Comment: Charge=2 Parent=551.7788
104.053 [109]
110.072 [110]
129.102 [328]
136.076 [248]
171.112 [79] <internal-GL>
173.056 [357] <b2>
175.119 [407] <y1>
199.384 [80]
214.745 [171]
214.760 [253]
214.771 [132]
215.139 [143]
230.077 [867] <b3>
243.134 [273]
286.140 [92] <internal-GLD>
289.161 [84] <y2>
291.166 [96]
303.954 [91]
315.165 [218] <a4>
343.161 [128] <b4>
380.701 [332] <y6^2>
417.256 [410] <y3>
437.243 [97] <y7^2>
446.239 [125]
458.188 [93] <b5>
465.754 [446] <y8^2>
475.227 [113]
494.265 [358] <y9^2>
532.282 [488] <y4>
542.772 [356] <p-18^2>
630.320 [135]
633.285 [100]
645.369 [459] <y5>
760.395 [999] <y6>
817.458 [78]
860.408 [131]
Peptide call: DGGLDLDKNR (high)
Modifications: none; Chemical formula: C44H75N15O18; Calculated mass: 1101.5415 Da; Explained intensity: 70%; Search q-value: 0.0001; Organism: Mus musculus; Measured neutral mass: 1101.543 Da; Stretches of unproven order: none

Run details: The sample was sourced from Mus musculus. Recorded for this sample: strain: mHippoE-2; material: hippocampal cell line lysate; extract: RNA pulldown, streptavidin-agarose, biotin elution. The peptides come from proteins digested with trypsin. For these measurements the instrument was Q Exactive HF.